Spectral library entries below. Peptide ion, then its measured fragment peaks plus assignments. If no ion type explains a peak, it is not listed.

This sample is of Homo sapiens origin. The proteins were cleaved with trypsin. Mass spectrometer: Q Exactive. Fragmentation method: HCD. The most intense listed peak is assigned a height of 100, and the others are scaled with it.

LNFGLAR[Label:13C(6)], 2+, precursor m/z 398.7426
683.394|65 [y6+]
666.368|46 [y6-NH3+]
569.349|100 [y5+]
552.322|4 [y5-NH3+]
422.282|65 [y4+]
415.198|3 [b4-NH3+]
405.256|5 [y4-NH3+]
365.260|15 [y3+]
319.140|3 [internal NFG]
318.183|3 [internal FGL]
262.119|4 [internal NF]
252.176|15 [y2+]
235.150|9 [y2-NH3+]
234.124|7 [internal NF-CO]
228.135|44 [b2+]
211.108|27 [b2-NH3+]
205.098|2 [internal FG]
200.139|13 [a2+]
181.139|35 [y1+]
171.114|3 [internal GL]
164.112|7 [y1-NH3+]
143.118|3 [internal GL-CO]
120.081|21 [immonium F]
Est. probability: 99%

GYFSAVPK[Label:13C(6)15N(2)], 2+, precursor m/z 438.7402
656.384|18 [y6+]
509.317|16 [y5+]
351.247|5 [y3+]
306.146|6 [internal FSA]
288.134|6 [internal FSA-H2O]
252.180|90 [y2+]
221.094|11 [b2+]
197.128|6 [internal VP]
193.098|99 [a2+]
171.113|19 [internal AV]
155.127|21 [y1+]
143.118|52 [internal AV-CO]
137.117|18 [y1-H2O+]
136.076|79 [immonium Y]
120.081|100 [immonium F]
Est. probability: 99%

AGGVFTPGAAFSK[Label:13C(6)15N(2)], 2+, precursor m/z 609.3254
933.496|50 [y9+]
915.470|6 [y9-H2O+]
786.427|36 [y8+]
685.376|100 [y7+]
460.264|15 [y4+]
458.241|9 [y9-H2O++]
444.225|11 [internal PGAAF]
389.227|11 [y3+]
343.191|6 [y7++]
297.157|13 [internal PGAA]
285.156|14 [b4+]
257.162|61 [a4+]
249.124|8 [internal FT]
242.160|8 [y2+]
226.119|12 [internal PGA]
221.129|5 [internal FT-CO]
214.118|8 [internal GGV]
186.088|41 [b3+]
155.127|7 [y1+]
155.081|5 [internal PG]
137.117|6 [y1-H2O+]
129.066|12 [b2+]
120.081|22 [immonium F]
Est. probability: 99%

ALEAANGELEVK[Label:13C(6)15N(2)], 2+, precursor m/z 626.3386
1067.547|16 [y10+]
938.510|36 [y9+]
867.467|26 [y8+]
796.428|22 [y7+]
682.389|13 [y6+]
496.322|21 [y4+]
365.224|10 [y3-H2O+]
314.170|21 [b3+]
257.125|9 [internal AAN]
254.197|15 [y2+]
243.136|10 [internal LE]
185.129|57 [b2+]
157.134|100 [a2+]
155.127|19 [y1+]
137.116|11 [y1-H2O+]
102.056|9 [immonium E]
Est. probability: 99%

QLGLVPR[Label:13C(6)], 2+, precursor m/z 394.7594
660.447|11 [y6+]
547.367|100 [y5+]
490.343|8 [y4+]
385.753|52 [prec-H2O++]
377.261|39 [y3+]
367.235|10 [internal GLVP]
278.193|56 [y2+]
261.165|21 [y2-NH3+]
225.124|11 [b2-NH3+]
224.140|10 [b2-H2O+]
214.156|24 [a2+]
197.129|34 [internal VP]
181.139|21 [y1+]
169.134|4 [internal VP-CO]
101.071|6 [a1+]
Est. probability: 99%

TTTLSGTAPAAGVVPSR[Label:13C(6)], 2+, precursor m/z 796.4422
1389.771|3 [y15+]
1288.723|8 [y14+]
1175.652|52 [y13+]
1158.629|3 [y13-NH3+]
1157.645|7 [y13-H2O+]
1088.618|34 [y12+]
1031.595|15 [y11+]
930.550|26 [y10+]
859.512|100 [y9+]
762.452|3 [y8+]
715.365|5 [b8-H2O+]
691.418|6 [y7+]
644.326|4 [b7-H2O+]
620.381|8 [y6+]
504.268|2 [b5+]
495.297|2 [internal PAAGVV]
486.259|2 [b5-H2O+]
464.294|11 [y4+]
430.258|4 [y9++]
399.226|8 [b4-H2O+]
396.225|3 [internal PAAGV]
365.225|29 [y3+]
348.198|3 [y3-NH3+]
341.180|2 [internal TAPA]
317.146|2 [internal SGTA]
304.151|9 [b3+]
302.171|3 [internal TLS]
286.141|32 [b3-H2O+]
240.133|2 [internal APA]
215.140|5 [internal TL]
203.103|7 [b2+]
187.145|5 [internal TL-CO]
185.093|11 [b2-H2O+]
181.139|3 [y1+]
175.108|4 [a2+]
Est. probability: 99%